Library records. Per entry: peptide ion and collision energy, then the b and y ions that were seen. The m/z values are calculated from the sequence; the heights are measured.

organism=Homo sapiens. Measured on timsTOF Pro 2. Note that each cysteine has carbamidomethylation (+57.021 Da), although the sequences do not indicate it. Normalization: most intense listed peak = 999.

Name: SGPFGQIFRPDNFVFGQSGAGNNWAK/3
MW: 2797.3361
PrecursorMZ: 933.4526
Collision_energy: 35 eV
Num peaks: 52
218.150 791 y2
242.114 78 b3
389.182 324 b4
404.229 156 y3
446.203 305 b5
495.761 292 b9++
516.747 590 y10++
518.272 441 y4
544.288 149 b10++
545.257 513 y11++
574.262 467 b6
601.801 143 b11++
618.791 999 y12++
632.315 130 y5
658.823 240 b12++
668.326 383 y13++
687.346 428 b7
689.337 513 y6
732.357 675 b13++
760.374 357 y7
781.891 785 b14++
817.395 649 y8
834.414 487 b8
855.425 500 b15++
883.936 311 b16++
904.427 578 y9
904.921 746 y17++
947.965 227 b17++
982.972 389 y18++
990.516 396 b9
991.481 389 b18++
1032.486 337 y10
1055.511 571 b20++
1056.506 532 y19++
1084.021 214 b21++
1089.507 376 y11
1113.048 279 y20++
1141.043 84 b22++
1177.077 201 y21++
1198.064 305 b23++
1202.595 227 b11
1205.588 337 y22++
1236.576 571 y12
1279.122 227 y23++
1291.104 65 b24++
1316.638 201 b12
1326.623 136 b25++
1327.649 357 y24++
1335.644 169 y13
1463.707 201 b13
1562.775 285 b14
1596.755 130 y15

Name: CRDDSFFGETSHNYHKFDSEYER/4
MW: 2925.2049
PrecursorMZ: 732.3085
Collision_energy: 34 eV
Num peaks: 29
432.166 340 b3
464.685 437 b7++
467.225 281 y3
537.249 417 y8++
547.193 630 b4
596.267 271 y4
605.778 524 y9++
608.240 388 b10++
634.225 485 b5
683.299 378 y5
687.310 223 y10++
744.331 388 y11++
781.293 650 b6
798.326 514 y6
812.861 116 y12++
858.839 708 b14++
906.900 844 y14++
927.368 689 b15++
928.362 524 b7
945.395 999 y7
971.422 97 y15++
985.383 466 b8
991.416 252 b16++
999.932 834 y16++
1073.467 233 y17++
1073.490 291 y8
1114.426 97 b9
1190.517 145 y19++
1373.612 252 y10

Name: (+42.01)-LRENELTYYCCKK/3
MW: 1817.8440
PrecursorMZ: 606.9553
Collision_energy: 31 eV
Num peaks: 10
275.208 555 y2
379.670 597 y5++
435.238 999 y3
461.202 694 y6++
511.725 333 y7++
595.269 153 y4
758.332 708 y5
797.415 278 b6
921.396 153 y6
1022.443 513 y7

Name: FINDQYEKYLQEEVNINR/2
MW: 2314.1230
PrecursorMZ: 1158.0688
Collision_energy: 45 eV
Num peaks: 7
516.289 932 y4
744.400 999 y6
781.352 250 b6
910.394 166 b7
1038.489 183 b8
1201.552 583 b9
1277.648 166 y10

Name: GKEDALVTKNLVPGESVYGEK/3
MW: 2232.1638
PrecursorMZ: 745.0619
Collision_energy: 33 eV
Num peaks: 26
315.166 182 b3
333.177 44 y3
430.193 117 b4
483.232 570 y9++
496.240 40 y4
501.230 259 b5
528.788 125 b10++
585.330 352 b11++
614.314 230 b6
634.864 999 b12++
682.341 40 y6
713.383 299 b7
810.436 178 y15++
814.430 214 b8
868.405 113 y8
869.473 40 b17++
902.496 85 y17++
942.525 40 b9
965.457 699 y9
1024.531 202 y19++
1064.526 206 y10
1169.652 89 b11
1177.610 206 y11
1268.721 210 b12
1291.653 49 y12
1551.838 53 b15

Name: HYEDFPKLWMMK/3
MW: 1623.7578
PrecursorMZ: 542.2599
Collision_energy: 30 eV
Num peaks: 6
301.130 645 b2
430.172 338 b3
459.211 999 b7++
545.199 938 b4
595.273 569 y4
692.267 184 b5

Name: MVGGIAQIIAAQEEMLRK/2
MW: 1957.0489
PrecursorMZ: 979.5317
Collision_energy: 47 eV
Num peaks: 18
303.214 423 y2
345.159 491 b4
458.243 491 b5
529.280 406 b6
547.338 169 y4
657.339 796 b7
676.381 186 y5
770.423 169 b8
805.424 423 y6
883.507 406 b9
933.482 423 y7
1004.519 169 y8
1075.556 440 y9
1188.641 474 y10
1301.725 356 y11
1411.725 372 b14
1429.783 999 y12
1500.820 525 y13

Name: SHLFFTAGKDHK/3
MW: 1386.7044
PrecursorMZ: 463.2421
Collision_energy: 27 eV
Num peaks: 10
284.172 678 y2
338.182 981 b3
399.199 624 y3
485.251 767 b4
527.294 999 y4
582.314 375 y10++
632.319 482 b5
655.352 375 y6
733.367 178 b6
903.468 375 y8